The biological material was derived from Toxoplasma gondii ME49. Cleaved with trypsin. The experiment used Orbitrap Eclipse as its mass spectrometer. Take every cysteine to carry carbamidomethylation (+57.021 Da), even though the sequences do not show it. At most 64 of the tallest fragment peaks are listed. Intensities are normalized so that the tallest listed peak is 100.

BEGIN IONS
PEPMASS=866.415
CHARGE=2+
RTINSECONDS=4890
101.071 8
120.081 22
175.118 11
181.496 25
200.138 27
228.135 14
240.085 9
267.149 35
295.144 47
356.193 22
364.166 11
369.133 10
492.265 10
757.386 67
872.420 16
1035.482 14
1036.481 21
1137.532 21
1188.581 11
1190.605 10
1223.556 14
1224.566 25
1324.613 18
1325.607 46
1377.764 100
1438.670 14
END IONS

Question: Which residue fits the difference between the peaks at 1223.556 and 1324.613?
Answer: The gap comes to 101.057. The residue that fits is threonine (T), residue mass 101.048.

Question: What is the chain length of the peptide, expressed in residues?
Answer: The peptide has 15 residues.

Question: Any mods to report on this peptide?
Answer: Modifications to report: none.

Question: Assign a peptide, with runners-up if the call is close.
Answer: FFITSTYDPAEVADR
Estimated probability: 0.99

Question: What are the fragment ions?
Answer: [(120.081, "immonium F"), (175.118, "y1"), (267.149, "a2"), (295.144, "b2"), (757.386, "y7"), (872.420, "y8"), (1035.482, "y9"), (1223.556, "y11"), (1324.613, "y12")]

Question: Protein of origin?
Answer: Rhoptry metalloprotease toxolysin TLN1 (TLN1, S8G9G0), residues 1497 to 1511.